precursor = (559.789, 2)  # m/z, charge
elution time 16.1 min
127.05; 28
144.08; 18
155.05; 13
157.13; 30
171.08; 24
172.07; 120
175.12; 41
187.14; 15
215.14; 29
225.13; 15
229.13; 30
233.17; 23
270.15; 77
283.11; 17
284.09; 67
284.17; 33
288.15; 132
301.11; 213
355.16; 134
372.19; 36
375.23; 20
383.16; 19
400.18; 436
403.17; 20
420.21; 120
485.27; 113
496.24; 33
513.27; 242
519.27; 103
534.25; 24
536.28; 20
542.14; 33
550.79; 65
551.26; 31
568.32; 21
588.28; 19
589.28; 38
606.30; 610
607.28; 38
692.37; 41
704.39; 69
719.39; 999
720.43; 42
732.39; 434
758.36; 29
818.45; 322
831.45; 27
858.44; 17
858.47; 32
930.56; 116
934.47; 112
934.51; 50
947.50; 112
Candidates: {"GNEVISVMNR": "very high, 99%"}
Molecular formula: C45H79N15O16S
Calculated monoisotopic mass: 1117.5550 Da
Intensity explained: 68%
Backbone bonds with an ion: 7 of 9
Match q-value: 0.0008
Residues the ladder does not order: G1-N2, M8-N9
Peak annotations:
127.05; 28 <n/a>
144.08; 18 <a2>
155.05; 13 <b2-NH3>
157.13; 30 <n/a>
171.08; 24 <n/a>
172.07; 120 <b2>
175.12; 41 <y1>
187.14; 15 <n/a>
215.14; 29 <n/a>
225.13; 15 <n/a>
229.13; 30 <n/a>
233.17; 23 <n/a>
270.15; 77 <n/a>
283.11; 17 <b3-H2O>
284.09; 67 <b3-NH3>
284.17; 33 <n/a>
288.15; 132 <n/a>
301.11; 213 <b3>
355.16; 134 <n/a>
372.19; 36 <a4>
375.23; 20 <n/a>
383.16; 19 <b4-NH3>
400.18; 436 <b4>
403.17; 20 <y3-NH3>
420.21; 120 <y3>
485.27; 113 <a5>
496.24; 33 <b5-NH3>
513.27; 242 <b5>
519.27; 103 <y4>
534.25; 24 <n/a>
536.28; 20 <n/a>
542.14; 33 <n/a>
550.79; 65 <precursor-H2O^2>
551.26; 31 <n/a>
568.32; 21 <n/a>
588.28; 19 <n/a>
589.28; 38 <y5-NH3>
606.30; 610 <y5>
607.28; 38 <n/a>
692.37; 41 <n/a>
704.39; 69 <n/a>
719.39; 999 <y6>
720.43; 42 <n/a>
732.39; 434 <n/a>
758.36; 29 <n/a>
818.45; 322 <y7>
831.45; 27 <n/a>
858.44; 17 <n/a>
858.47; 32 <n/a>
930.56; 116 <n/a>
934.47; 112 <n/a>
934.51; 50 <n/a>
947.50; 112 <y8>

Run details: organism=Homo sapiens. Recorded for this sample: strain: SiHa (cervical carcinoma); material: cells; treatment: RB-8 peptide (LIIPATSTKFL); dose: 490.625 µg/mL; time: 24 h; medium: DMEM with 10% fetal bovine serum; method: nanoLC-Q-TOF shotgun proteomics. Protease: trypsin.